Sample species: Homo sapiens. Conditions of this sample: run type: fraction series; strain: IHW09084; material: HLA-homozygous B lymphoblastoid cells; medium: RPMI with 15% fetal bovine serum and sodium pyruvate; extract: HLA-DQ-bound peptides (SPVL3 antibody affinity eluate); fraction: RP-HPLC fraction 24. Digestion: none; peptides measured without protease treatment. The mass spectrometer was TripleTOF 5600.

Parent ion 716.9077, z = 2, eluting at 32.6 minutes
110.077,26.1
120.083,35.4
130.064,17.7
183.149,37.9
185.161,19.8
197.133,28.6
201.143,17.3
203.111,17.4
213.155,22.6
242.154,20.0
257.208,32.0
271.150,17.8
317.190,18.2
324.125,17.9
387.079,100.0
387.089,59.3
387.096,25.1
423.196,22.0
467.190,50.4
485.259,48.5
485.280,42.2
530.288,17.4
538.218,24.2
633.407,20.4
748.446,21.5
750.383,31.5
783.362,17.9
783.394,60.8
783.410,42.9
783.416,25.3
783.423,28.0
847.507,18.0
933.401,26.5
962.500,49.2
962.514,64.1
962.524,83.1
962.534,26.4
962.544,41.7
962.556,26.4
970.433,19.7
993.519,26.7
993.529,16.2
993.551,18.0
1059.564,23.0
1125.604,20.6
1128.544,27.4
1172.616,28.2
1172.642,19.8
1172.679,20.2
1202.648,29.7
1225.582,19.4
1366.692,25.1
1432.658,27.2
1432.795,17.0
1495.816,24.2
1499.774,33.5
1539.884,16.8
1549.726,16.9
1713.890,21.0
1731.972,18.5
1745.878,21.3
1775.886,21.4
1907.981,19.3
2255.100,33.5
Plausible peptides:
* LVVIAHDVDPIEL [90%]
Modified residues: none; Molecular formula: C66H109N15O20; Calculated mass: 1431.7973 Da; Matched intensity: 9%; Cleavages seen: 6 of 12; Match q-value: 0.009; Protein match: Large ribosomal subunit protein eL8 (RPL7A, P62424); Order not fixed by the main ion series: L1-H6, E12-L13
Fragment annotation:
110.077,26.1 ?
120.083,35.4 ?
130.064,17.7 ?
183.149,37.9 ?
185.161,19.8 ?
197.133,28.6 ?
201.143,17.3 ?
203.111,17.4 ?
213.155,22.6 ?
242.154,20.0 ?
257.208,32.0 ?
271.150,17.8 ?
317.190,18.2 ?
324.125,17.9 ?
387.079,100.0 ?
387.089,59.3 ?
387.096,25.1 ?
423.196,22.0 ?
467.190,50.4 ?
485.259,48.5 ?
485.280,42.2 ?
530.288,17.4 b_10++
538.218,24.2 ?
633.407,20.4 b_6
748.446,21.5 b_7
750.383,31.5 ?
783.362,17.9 ?
783.394,60.8 ?
783.410,42.9 ?
783.416,25.3 ?
783.423,28.0 ?
847.507,18.0 b_8
933.401,26.5 ?
962.500,49.2 ?
962.514,64.1 ?
962.524,83.1 ?
962.534,26.4 b_9
962.544,41.7 ?
962.556,26.4 ?
970.433,19.7 ?
993.519,26.7 ?
993.529,16.2 ?
993.551,18.0 ?
1059.564,23.0 b_10
1125.604,20.6 ?
1128.544,27.4 ?
1172.616,28.2 ?
1172.642,19.8 ?
1172.679,20.2 b_11
1202.648,29.7 y_11-H2O
1225.582,19.4 ?
1366.692,25.1 ?
1432.658,27.2 ?
1432.795,17.0 ?
1495.816,24.2 ?
1499.774,33.5 ?
1539.884,16.8 ?
1549.726,16.9 ?
1713.890,21.0 ?
1731.972,18.5 ?
1745.878,21.3 ?
1775.886,21.4 ?
1907.981,19.3 ?
2255.100,33.5 ?